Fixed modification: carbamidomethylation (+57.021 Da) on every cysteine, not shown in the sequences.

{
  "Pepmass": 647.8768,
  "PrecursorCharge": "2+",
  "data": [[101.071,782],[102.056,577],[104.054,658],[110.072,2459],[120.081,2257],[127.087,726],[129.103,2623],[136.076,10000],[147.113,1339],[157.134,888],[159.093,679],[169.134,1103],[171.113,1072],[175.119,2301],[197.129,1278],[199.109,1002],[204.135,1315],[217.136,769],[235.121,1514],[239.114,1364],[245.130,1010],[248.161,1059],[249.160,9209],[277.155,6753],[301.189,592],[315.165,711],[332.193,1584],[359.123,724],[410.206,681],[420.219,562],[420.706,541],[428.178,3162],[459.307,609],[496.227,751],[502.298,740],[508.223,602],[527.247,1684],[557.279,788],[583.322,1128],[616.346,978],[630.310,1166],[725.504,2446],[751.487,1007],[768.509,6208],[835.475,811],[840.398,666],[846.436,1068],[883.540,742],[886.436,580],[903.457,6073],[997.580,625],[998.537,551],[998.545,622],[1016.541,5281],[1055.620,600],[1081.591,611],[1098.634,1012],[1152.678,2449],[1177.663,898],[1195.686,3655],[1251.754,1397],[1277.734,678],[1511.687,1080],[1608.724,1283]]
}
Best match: VPTNDPVILK[+43.0058]R - fairly confident, 90%
Formula: C57H99N17O17
Monoisotopic mass: 1293.7405 Da
Explained intensity: 20%
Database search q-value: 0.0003
Protein: 5-keto-4-deoxy-D-glucarate aldolase (garL, A0A7H8UCS1)
Organism: Enterobacter cloacae
Stretches of unproven order: P6-I8, L9-K10
Assignments:
175.119,y1 +R
459.307,y3 +LK[+43.0058]
768.509,y6 +PVI
883.540,y7 +D
997.580,y8 +N
1098.634,y9 +T
1195.686,y10 +P
197.129,b2 +VP
527.247,b5 +TND
751.487,y6-NH3
1081.591,y9-NH3
1177.663,y10-H2O
169.134,a2

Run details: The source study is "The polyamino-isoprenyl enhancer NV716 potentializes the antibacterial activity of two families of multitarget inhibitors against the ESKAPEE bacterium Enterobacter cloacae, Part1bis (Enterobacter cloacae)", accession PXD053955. The sample is from Enterobacter cloacae. The study tests whether the membrane-permeabilizing enhancer NV716 lets oxadiazolone (OX) and cyclipostin/cyclophostin (CyC) inhibitors act on Enterobacter cloacae. It identifies their protein targets by click-chemistry activity-based protein profiling. Cultures were treated with alkyne probes iBPyneOX or CyC32yne plus NV716, or DMSO plus NV716 as the control. Biotin-clicked proteins were enriched on streptavidin and compared by label-free quantification. Experimental condition: strain: ATCC 23355; material: cell lysate; extract: streptavidin enrichment of click-labelled proteins. The digest was prepared with trypsin. The instrument in this experiment was Q Exactive Plus. Multiply charged fragments may be listed at their singly charged m/z, since the data were charge-deconvoluted.